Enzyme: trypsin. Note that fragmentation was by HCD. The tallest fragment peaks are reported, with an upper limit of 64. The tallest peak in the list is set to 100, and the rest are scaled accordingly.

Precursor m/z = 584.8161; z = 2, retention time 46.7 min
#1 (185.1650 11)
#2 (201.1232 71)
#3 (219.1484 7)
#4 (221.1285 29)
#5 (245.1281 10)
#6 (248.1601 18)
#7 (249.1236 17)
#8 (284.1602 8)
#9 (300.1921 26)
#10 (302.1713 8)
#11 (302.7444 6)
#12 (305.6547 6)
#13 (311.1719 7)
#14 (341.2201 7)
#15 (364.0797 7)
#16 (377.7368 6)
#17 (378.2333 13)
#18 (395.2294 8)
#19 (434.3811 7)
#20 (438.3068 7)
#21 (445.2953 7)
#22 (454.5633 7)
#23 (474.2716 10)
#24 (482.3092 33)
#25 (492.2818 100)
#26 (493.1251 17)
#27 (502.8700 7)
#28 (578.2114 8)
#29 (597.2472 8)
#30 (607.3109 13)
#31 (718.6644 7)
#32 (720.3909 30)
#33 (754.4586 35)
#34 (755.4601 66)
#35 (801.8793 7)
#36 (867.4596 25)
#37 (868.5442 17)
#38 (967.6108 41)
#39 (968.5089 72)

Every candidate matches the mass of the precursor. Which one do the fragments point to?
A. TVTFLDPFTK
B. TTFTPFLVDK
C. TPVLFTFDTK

(A)
b and y ions matched: 9 for A, 0 for B and 1 for C.

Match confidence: firm
Annotated peaks:
201.1232 b2
221.1285 int TF-CO
245.1281 int PF
248.1601 y2
249.1236 int TF
284.1602 b3-H2O
302.1713 b3
395.2294 y3
474.2716 y4-H2O
492.2818 y4
607.3109 y5
720.3909 y6
867.4596 y7
968.5089 y8